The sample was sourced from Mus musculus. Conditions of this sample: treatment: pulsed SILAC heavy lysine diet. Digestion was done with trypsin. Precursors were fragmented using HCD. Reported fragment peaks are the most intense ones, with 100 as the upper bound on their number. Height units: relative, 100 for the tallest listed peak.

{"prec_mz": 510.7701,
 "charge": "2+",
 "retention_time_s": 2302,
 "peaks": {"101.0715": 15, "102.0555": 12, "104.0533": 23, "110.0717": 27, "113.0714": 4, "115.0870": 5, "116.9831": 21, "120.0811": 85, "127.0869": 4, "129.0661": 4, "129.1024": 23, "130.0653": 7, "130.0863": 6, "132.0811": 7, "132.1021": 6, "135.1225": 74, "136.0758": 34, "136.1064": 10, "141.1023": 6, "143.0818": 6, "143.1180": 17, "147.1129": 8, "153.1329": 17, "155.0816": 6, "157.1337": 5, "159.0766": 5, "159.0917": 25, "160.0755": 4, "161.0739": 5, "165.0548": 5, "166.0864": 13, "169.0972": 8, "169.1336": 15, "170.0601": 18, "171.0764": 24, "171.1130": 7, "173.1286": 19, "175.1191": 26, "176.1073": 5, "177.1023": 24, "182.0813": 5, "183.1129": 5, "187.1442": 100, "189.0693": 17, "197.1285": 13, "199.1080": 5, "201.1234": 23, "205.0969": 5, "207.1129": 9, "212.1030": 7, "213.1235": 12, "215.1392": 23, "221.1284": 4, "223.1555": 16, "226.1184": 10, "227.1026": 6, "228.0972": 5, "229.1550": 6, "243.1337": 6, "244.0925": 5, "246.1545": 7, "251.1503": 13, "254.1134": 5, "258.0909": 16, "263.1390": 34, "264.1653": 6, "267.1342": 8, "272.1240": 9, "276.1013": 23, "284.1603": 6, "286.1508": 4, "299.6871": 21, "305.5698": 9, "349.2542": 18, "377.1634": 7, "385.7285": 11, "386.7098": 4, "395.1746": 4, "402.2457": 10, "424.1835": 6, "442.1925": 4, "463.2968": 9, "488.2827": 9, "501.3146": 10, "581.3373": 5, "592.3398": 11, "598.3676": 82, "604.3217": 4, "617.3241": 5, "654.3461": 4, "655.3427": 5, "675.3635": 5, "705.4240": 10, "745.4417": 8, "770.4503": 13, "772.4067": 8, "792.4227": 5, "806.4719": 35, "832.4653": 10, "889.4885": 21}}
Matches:
#1 MGSFPVVQR (firm, 99%)
Modified residues: none | Intensity explained: 27% | Cleavages seen: 7 of 8 | Protein's organism: Mus musculus | Precursor neutral mass: 1019.526 Da
Labelled peaks:
mz,ion
101.0715,Imm-Q
104.0533,Imm-M
120.0811,Imm-F
161.0739,a2
175.1191,y1
189.0693,b2
258.0909,b3-H2O
276.1013,b3
286.1508,y2-NH3
299.6871,y5++
402.2457,y3
501.3146,y4
581.3373,y5-NH3
598.3676,y5
745.4417,y6
832.4653,y7
889.4885,y8